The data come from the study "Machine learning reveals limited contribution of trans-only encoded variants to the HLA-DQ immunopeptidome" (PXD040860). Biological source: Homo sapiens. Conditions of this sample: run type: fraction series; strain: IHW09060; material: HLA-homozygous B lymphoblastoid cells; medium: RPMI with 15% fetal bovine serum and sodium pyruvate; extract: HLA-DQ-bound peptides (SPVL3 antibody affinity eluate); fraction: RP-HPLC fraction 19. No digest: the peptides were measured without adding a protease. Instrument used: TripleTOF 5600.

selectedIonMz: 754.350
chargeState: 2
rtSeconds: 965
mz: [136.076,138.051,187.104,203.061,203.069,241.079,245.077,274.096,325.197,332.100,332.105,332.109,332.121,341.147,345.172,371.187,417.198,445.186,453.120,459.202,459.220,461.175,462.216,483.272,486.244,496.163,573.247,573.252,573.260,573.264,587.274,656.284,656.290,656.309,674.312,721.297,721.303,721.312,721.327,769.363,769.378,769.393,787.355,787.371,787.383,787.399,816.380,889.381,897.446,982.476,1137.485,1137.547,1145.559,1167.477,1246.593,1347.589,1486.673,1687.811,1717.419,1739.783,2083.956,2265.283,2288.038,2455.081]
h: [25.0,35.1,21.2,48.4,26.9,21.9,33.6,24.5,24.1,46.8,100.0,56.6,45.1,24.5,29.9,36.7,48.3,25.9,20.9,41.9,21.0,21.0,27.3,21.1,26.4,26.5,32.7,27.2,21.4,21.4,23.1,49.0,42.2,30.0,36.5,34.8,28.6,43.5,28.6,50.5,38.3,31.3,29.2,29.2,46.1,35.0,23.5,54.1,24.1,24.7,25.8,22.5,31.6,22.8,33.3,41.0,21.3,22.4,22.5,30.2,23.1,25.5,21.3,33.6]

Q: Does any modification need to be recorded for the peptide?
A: No modification to report.

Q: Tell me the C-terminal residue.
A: Threonine [T].

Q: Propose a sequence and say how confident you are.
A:
  SDELQTIQEDSAAT	almost certain, 99%

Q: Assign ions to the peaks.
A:
b2	203.069
b3	332.109
internal ELQ	371.187
a4	417.198
b4	445.186
b5	573.252
b6-18	656.290
b6	674.312
y7	721.297
b7-18	769.378
b7	787.383
y8-18	816.380
b8-18	897.446
b11	1246.593

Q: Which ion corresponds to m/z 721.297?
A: The ion y7 gives the peak at m/z 721.297; it corresponds to the last 7 residues (QEDSAAT), charge 1+.

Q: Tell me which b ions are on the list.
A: b2, b3, b4, b5, b6, b7 and b11.

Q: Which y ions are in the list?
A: y7.